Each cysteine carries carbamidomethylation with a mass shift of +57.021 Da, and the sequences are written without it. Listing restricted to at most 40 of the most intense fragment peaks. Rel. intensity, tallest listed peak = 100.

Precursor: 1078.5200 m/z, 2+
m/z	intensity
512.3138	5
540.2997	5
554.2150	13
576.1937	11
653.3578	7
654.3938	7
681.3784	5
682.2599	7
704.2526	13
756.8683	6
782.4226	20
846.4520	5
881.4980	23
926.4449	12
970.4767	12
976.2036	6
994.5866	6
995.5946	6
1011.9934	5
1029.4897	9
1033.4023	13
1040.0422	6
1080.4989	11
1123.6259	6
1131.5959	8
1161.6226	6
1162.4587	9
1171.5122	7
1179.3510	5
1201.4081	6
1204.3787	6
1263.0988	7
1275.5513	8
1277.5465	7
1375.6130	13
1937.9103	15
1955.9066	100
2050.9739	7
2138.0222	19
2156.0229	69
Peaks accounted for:
881.4980	y7+
994.5866	y8+ +I
1123.6259	y9+ +E
1162.4587	b11+
1275.5513	b12+ +I
995.5946	y8+ M+1
Hits:
1. [Acetyl]-ATEGGGKEM[Oxidation]NEIKTQFTTR (confidence 0.60)
Observed mass: 2155.025 Da

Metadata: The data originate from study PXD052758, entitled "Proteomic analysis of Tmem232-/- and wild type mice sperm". Sample species: Mus musculus. Conditions of this sample: material: sperm from caudal epididymis; time: 8 weeks old; multiplexed genotypes: Tmem232 knockout and wild type. The peptides come from proteins digested with trypsin. Mass spectrometer: timsTOF Pro. Fragment m/z values are singly charged equivalents where a charge could be assigned, and as recorded otherwise.